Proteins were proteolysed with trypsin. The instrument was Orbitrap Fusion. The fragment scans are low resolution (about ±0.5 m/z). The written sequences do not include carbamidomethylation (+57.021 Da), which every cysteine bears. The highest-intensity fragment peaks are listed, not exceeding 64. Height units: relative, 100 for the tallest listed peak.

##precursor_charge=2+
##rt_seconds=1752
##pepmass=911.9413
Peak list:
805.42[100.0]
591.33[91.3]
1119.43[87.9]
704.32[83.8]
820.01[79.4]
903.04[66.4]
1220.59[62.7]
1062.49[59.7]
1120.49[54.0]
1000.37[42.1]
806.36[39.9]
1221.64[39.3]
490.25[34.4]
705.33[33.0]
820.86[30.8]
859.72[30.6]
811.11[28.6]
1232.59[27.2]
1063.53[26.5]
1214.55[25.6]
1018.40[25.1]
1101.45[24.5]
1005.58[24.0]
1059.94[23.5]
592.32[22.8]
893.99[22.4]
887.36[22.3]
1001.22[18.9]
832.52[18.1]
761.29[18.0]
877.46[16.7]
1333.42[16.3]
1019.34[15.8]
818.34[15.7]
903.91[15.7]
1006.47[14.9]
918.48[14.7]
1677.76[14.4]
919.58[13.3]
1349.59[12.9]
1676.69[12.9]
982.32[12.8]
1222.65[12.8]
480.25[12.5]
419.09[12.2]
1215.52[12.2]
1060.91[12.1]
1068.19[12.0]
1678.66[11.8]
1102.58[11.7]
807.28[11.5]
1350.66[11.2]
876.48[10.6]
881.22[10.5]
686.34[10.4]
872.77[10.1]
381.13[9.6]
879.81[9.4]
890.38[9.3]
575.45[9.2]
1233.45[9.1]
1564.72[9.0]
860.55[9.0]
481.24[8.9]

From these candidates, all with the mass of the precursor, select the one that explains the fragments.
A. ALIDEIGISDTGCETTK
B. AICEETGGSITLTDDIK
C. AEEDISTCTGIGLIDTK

Option: B; peptide: AICEETGGSITLTDDIK. How many b and y ions match? 4 for A, 18 for B and 2 for C.

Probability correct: 99%
Matched peaks:
m/z 490.25: y4
m/z 591.33: y5
m/z 592.32: y5 M+1
m/z 686.34: y6-H2O or b6-H2O
m/z 704.32: y6 or b6
m/z 761.29: b7
m/z 805.42: y7
m/z 806.36: y7 M+1
m/z 818.34: b8
m/z 820.01: y15²⁺
m/z 876.48: y16²⁺
m/z 887.36: b9-H2O
m/z 903.04: precursor-H2O²⁺
m/z 918.48: y8
m/z 1000.37: b10-H2O
m/z 1001.22: b10-H2O M+1
m/z 1005.58: y9
m/z 1006.47: y9 M+1
m/z 1018.40: b10
m/z 1019.34: b10 M+1
m/z 1062.49: y10
m/z 1063.53: y10 M+1
m/z 1101.45: b11-H2O
m/z 1119.43: b11 or y11
m/z 1214.55: b12-H2O
m/z 1215.52: b12-H2O M+1
m/z 1220.59: y12
m/z 1221.64: y12 M+1
m/z 1232.59: b12
m/z 1233.45: b12 M+1
m/z 1349.59: y13
m/z 1350.66: y13 M+1
m/z 1676.69: b16
m/z 1677.76: b16 M+1